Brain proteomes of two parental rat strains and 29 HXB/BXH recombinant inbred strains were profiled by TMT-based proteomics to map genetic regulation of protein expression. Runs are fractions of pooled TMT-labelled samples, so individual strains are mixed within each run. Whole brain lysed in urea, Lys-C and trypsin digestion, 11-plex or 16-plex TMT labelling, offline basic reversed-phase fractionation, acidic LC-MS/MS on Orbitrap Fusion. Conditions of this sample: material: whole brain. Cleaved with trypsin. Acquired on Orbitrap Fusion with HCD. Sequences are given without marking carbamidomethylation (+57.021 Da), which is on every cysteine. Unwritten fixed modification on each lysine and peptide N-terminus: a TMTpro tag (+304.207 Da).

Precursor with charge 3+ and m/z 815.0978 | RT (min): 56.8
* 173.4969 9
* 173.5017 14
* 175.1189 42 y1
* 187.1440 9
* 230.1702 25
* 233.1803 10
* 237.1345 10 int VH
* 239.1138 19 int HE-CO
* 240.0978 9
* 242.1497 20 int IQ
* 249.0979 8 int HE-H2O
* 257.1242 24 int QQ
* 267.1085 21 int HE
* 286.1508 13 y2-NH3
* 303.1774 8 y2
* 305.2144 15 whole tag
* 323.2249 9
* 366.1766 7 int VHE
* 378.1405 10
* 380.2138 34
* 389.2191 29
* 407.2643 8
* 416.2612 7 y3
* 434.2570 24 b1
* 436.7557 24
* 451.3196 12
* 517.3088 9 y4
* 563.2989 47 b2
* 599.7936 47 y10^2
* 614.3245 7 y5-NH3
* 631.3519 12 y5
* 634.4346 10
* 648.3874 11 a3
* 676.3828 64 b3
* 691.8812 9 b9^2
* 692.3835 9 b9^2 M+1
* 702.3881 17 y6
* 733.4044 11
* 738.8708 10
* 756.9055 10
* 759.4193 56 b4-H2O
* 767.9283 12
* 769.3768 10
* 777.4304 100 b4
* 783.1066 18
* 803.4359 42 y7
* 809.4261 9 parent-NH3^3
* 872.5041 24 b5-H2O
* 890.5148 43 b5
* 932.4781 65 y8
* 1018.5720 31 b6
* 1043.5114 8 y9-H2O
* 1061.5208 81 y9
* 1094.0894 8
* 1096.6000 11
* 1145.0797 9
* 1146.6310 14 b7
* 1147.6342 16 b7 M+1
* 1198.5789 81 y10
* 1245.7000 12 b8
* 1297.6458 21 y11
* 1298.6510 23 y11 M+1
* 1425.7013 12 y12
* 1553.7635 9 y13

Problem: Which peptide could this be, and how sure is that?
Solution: EEITIQQVHEETANTIQR, probability 99%